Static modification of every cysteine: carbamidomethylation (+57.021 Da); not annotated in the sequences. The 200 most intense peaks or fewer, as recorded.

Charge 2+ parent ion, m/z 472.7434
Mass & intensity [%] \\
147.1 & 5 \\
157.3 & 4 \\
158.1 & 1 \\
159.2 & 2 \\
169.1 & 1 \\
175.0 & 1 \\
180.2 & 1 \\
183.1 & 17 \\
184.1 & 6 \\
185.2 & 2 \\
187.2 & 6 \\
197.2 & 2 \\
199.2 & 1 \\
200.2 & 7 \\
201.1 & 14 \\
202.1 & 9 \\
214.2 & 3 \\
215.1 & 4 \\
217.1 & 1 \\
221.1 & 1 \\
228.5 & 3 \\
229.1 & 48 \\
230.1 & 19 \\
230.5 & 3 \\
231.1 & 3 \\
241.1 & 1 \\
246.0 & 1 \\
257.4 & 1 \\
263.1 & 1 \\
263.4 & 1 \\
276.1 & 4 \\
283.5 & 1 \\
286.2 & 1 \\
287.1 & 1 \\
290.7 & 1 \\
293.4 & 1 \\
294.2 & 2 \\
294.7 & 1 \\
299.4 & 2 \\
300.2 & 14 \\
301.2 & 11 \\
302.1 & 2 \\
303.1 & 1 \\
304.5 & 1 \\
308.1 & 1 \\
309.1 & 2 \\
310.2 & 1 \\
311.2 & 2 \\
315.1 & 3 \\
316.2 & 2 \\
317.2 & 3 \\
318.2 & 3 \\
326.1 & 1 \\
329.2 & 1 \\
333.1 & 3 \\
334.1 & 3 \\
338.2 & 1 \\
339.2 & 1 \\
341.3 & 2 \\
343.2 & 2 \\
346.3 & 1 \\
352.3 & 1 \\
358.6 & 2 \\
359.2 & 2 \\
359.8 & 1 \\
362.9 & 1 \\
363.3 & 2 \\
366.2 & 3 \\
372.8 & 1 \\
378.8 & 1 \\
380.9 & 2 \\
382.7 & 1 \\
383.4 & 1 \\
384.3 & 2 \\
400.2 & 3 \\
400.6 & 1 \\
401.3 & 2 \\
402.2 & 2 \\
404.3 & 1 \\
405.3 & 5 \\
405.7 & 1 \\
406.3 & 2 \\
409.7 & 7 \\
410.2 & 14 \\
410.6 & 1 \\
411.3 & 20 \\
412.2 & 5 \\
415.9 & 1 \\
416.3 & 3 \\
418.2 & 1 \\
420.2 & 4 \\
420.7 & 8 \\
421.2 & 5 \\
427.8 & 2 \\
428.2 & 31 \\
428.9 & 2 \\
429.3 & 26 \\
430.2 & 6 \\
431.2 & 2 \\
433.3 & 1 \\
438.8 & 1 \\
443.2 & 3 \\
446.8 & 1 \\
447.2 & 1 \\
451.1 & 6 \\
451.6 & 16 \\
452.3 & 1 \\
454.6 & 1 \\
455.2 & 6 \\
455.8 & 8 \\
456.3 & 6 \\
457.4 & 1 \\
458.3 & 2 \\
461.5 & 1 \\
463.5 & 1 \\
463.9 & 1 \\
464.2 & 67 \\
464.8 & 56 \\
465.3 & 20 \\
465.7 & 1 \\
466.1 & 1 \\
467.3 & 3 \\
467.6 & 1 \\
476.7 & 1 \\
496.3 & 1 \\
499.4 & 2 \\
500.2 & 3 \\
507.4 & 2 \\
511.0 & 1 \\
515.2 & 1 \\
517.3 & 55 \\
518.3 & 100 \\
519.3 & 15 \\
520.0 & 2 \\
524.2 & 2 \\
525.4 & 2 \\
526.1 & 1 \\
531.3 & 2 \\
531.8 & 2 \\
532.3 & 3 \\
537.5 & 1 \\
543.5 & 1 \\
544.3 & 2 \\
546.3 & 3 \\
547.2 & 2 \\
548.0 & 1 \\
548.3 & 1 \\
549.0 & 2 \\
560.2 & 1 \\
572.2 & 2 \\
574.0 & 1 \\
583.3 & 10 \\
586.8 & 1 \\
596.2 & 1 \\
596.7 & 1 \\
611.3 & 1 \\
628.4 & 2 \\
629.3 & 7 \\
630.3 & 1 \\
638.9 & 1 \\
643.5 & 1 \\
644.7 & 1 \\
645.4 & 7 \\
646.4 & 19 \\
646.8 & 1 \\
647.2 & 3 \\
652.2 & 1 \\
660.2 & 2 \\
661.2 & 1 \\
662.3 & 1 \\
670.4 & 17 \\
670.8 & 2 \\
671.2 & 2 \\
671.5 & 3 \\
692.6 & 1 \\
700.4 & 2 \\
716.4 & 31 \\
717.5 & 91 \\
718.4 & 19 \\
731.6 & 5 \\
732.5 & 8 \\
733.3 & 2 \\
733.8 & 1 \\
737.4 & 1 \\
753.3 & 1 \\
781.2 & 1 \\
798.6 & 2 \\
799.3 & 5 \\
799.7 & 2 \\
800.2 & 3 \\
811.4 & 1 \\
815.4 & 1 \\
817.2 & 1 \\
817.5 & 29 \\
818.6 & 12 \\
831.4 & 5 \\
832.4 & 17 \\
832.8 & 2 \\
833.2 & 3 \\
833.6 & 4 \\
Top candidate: LDAQPSWK
Estimated confidence: firm, 99%
Mods: none | Elemental formula: C43H65N11O13 | Theoretical neutral mass: 943.4763 Da | Precursor error: -4.3 ppm | Matched intensity: 27% | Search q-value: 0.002 | Protein: Uncharacterized protein (AB1Y20_006773, A0AB34IZA0) | Species: Prymnesium parvum | Residues whose order the peaks leave open: S6-W7
Ions assigned:
- y1, 147.1
- y3, 420.2
- y4, 517.3
- y5, 645.4
- y6, 716.4
- y7, 831.4
- b2, 229.1
- b3, 300.2
- b4, 428.2
- b4-H2O, 410.2
- b4-NH3, 411.3
- a2, 201.1
- precursor-H2O^2, 464.2
- b4-NH3 isotope, 412.2

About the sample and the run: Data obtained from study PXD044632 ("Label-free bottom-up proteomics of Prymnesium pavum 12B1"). The specimen is from Prymnesium parvum. Sample conditions: strain: 12B1; material: lyophilized cell pellet; extract: tryptic peptides (urea/SDS lysate). Cleaved with trypsin. Instrument: Orbitrap Fusion; fragmentation: CID. Fragment masses are of low resolution, good to about 0.5 m/z.